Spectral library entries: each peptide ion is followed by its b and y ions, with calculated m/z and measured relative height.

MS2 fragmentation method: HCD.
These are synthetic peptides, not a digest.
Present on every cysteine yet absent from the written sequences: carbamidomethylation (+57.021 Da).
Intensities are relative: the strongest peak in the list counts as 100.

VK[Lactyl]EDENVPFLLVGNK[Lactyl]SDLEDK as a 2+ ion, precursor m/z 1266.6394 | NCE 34
147.113,9 (y(1))
262.140,13 (y(2))
300.192,60 (b(2))
429.234,30 (b(3))
504.266,20 (y(4))
544.261,16 (b(4))
619.293,12 (y(5))
673.304,20 (b(5))
706.325,27 (y(6))
787.347,47 (b(6))
886.415,43 (b(7))
906.441,24 (y(7))
1020.484,11 (y(8))
1077.506,84 (y(9))
1176.574,47 (y(10))
1289.658,35 (y(11))
1402.742,16 (y(12))
1646.864,100 (y(14))

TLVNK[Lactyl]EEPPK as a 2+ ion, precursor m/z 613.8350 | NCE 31
147.113,47 (y(1))
215.139,92 (b(2))
244.166,35 (y(2))
300.155,5 (y(5)^2+)
314.207,10 (b(3))
341.218,100 (y(3))
379.208,5 (b(6)^2+)
400.213,9 (y(6)^2+)
428.250,1 (b(4))
457.235,10 (y(7)^2+)
470.261,8 (y(4))
506.769,5 (y(8)^2+)
563.311,7 (y(9)^2+)
599.304,9 (y(5))
628.366,3 (b(5))
799.420,20 (y(6))
886.452,2 (b(7))
913.463,47 (y(7))
983.504,2 (b(8))
1012.531,60 (y(8))

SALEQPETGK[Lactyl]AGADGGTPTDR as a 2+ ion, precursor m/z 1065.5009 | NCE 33
159.076,16 (b(2))
175.119,36 (y(1))
272.160,35 (b(3))
401.203,33 (b(4))
488.246,41 (y(4))
529.262,6 (b(5))
703.337,75 (y(7))
801.374,19 (y(16)^2+)
818.364,14 (y(8))
856.405,26 (b(8))
946.422,44 (y(10))
986.466,6 (y(19)^2+)
1017.460,46 (y(11))
1274.597,34 (y(13))
1375.645,26 (y(14))
1504.687,11 (y(15))
1601.740,100 (y(16))

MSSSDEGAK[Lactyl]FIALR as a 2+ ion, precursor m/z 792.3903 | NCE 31
175.119,100 (y(1))
219.080,13 (b(2))
288.203,34 (y(2))
359.240,26 (y(3))
472.324,15 (y(4))
508.171,3 (b(5))
619.393,18 (y(5))
637.213,2 (b(6))
694.235,2 (b(7))
819.509,31 (y(6))
890.546,17 (y(7))
947.567,38 (y(8))
1076.610,7 (y(9))
1191.637,7 (y(10))
1225.541,3 (b(11))
1278.669,10 (y(11))
1365.701,12 (y(12))

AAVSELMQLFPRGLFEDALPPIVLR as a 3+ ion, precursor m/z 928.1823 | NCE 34
143.081,15 (b(2))
175.119,63 (y(1))
242.150,12 (b(3))
288.203,8 (y(2))
329.182,22 (b(4))
458.225,31 (b(5))
571.309,17 (b(6))
702.349,16 (b(7))
720.417,9 (y(13)^2+)
1041.099,100 (y(18)^2+)
1163.161,12 (y(20)^2+)
1187.613,26 (b(11))
1400.735,8 (b(13))
1439.826,19 (y(13))

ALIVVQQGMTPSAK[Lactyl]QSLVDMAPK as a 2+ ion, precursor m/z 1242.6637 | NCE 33
147.113,38 (y(1))
185.128,46 (b(2))
244.166,52 (y(2))
298.213,100 (b(3))
315.203,23 (y(3))
397.281,53 (b(4))
561.270,25 (y(5))
1443.751,31 (y(13))
1732.861,16 (y(16))

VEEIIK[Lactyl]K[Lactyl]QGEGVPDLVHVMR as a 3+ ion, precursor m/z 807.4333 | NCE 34
175.119,28 (y(1))
229.118,34 (b(2))
306.159,8 (y(2))
358.161,32 (b(3))
405.228,8 (y(3))
471.245,14 (b(4))
483.763,19 (y(8)^2+)
542.287,20 (y(4))
584.329,3 (b(5))
641.355,7 (y(5))
718.869,3 (y(13)^2+)
754.439,17 (y(6))
784.445,5 (b(6))
818.927,4 (y(14)^2+)
869.466,3 (y(7))
918.985,4 (y(15)^2+)
966.519,100 (y(8))
984.561,12 (b(7))
1065.587,4 (y(9))
1122.609,14 (y(10))
1123.590,8 (b(19)^2+)
1308.673,22 (y(12))
1436.731,8 (y(13))
1636.848,6 (y(14))

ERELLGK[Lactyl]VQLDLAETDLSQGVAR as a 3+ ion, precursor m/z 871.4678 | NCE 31
175.119,22 (y(1))
246.156,17 (y(2))
286.151,4 (b(2))
345.224,5 (y(3))
402.246,25 (y(4))
415.194,11 (b(3))
449.753,8 (b(7)^2+)
530.305,18 (y(5))
538.273,4 (y(10)^2+)
563.317,6 (b(9)^2+)
617.337,53 (y(6))
619.859,10 (b(10)^2+)
641.362,32 (b(5))
677.372,14 (b(11)^2+)
698.383,5 (b(6))
730.421,45 (y(7))
733.914,11 (b(12)^2+)
769.433,9 (b(13)^2+)
808.418,4 (y(15)^2+)
845.448,47 (y(8))
884.478,2 (b(15)^2+)
898.499,51 (b(7))
946.495,64 (y(9))
986.521,4 (y(18)^2+)
997.568,41 (b(8))
1075.538,100 (y(10))
1125.626,29 (b(9))
1146.575,59 (y(11))
1238.710,8 (b(10))
1259.659,18 (y(12))
1353.737,25 (b(11))
1374.686,32 (y(13))
1466.821,17 (b(12))
1487.770,7 (y(14))
1537.858,2 (b(13))
1615.829,2 (y(15))
1714.897,1 (y(16))
1767.949,3 (b(15))

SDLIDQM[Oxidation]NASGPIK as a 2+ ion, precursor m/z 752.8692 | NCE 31
147.113,18 (y(1))
203.066,22 (b(2))
260.197,3 (y(2))
316.150,100 (b(3))
357.250,9 (y(3))
414.271,26 (y(4))
429.234,5 (b(4))
481.242,5 (y(9)^2+)
501.303,23 (y(5))
538.756,5 (y(10)^2+)
544.261,3 (b(5))
572.340,8 (y(6))
651.840,1 (y(12)^2+)
672.320,1 (b(6))
686.383,23 (y(7))
819.355,1 (b(7))
833.419,12 (y(8))
933.398,1 (b(8))
961.477,11 (y(9))
1004.435,2 (b(9))
1076.504,62 (y(10))
1091.467,1 (b(10))
1148.489,1 (b(11))
1302.672,1 (y(12))

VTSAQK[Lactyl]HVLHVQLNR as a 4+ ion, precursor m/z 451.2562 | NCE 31
175.119,44 (y(1))
201.123,51 (b(2))
265.656,1 (y(4)^2+)
288.155,3 (b(3))
289.162,6 (y(2))
346.198,2 (b(9)^3+)
359.193,3 (b(4))
383.720,30 (y(6)^2+)
402.246,16 (y(3))
412.717,5 (b(7)^2+)
439.258,3 (y(10)^3+)
440.262,13 (y(7)^2+)
462.251,2 (b(8)^2+)
481.944,10 (y(11)^3+)
489.796,7 (y(8)^2+)
505.623,47 (y(12)^3+)
518.793,2 (b(9)^2+)
530.305,50 (y(4))
534.634,100 (y(13)^3+)
543.302,21 (b(14)^3+)
558.325,38 (y(9)^2+)
568.316,51 (y(14)^3+)
587.322,7 (b(10)^2+)
629.373,33 (y(5))
658.383,46 (y(10)^2+)
687.367,2 (b(6))
722.413,21 (y(11)^2+)
757.931,35 (y(12)^2+)
766.432,22 (y(6))
801.447,3 (y(13)^2+)
824.426,2 (b(7))
879.516,17 (y(7))
978.584,6 (y(8))
1115.643,6 (y(9))

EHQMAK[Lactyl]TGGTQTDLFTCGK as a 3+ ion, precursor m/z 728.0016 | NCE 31
147.113,27 (y(1))
198.087,19 (b(3)^2+)
204.134,67 (y(2))
267.109,100 (b(2))
395.167,84 (b(3))
399.184,19 (b(6)^2+)
449.708,18 (b(7)^2+)
478.219,23 (b(8)^2+)
506.729,18 (b(9)^2+)
557.253,15 (b(10)^2+)
597.245,93 (b(5))
612.281,9 (y(5))
614.287,1 (y(11)^2+)
621.283,4 (b(11)^2+)
671.806,3 (b(12)^2+)
729.320,8 (b(13)^2+)
785.862,3 (b(14)^2+)
797.361,90 (b(6))
898.409,28 (b(7))
955.430,13 (b(8))
958.448,1 (y(17)^2+)
989.935,1 (b(17)^2+)
1012.452,22 (b(9))
1026.978,3 (y(18)^2+)
1113.499,18 (b(10))
1227.567,6 (y(11))
1241.558,4 (b(11))
1284.589,12 (y(12))
1342.606,1 (b(12))
1457.633,5 (b(13))

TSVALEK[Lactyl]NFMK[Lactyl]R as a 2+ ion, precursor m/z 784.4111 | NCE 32
175.119,54 (y(1))
189.087,4 (b(2))
288.155,100 (b(3))
359.193,54 (b(4))
375.235,5 (y(2))
472.277,6 (b(5))
484.255,2 (y(6)^2+)
506.276,20 (y(3))
548.776,1 (y(7)^2+)
597.297,4 (b(10)^2+)
601.319,11 (b(6))
605.318,2 (y(8)^2+)
640.837,12 (y(9)^2+)
653.344,28 (y(4))
767.387,37 (y(5))
967.503,37 (y(6))
1096.546,44 (y(7))
1193.587,2 (b(10))
1209.630,26 (y(8))
1280.667,14 (y(9))
1379.735,5 (y(10))
1393.703,4 (b(11))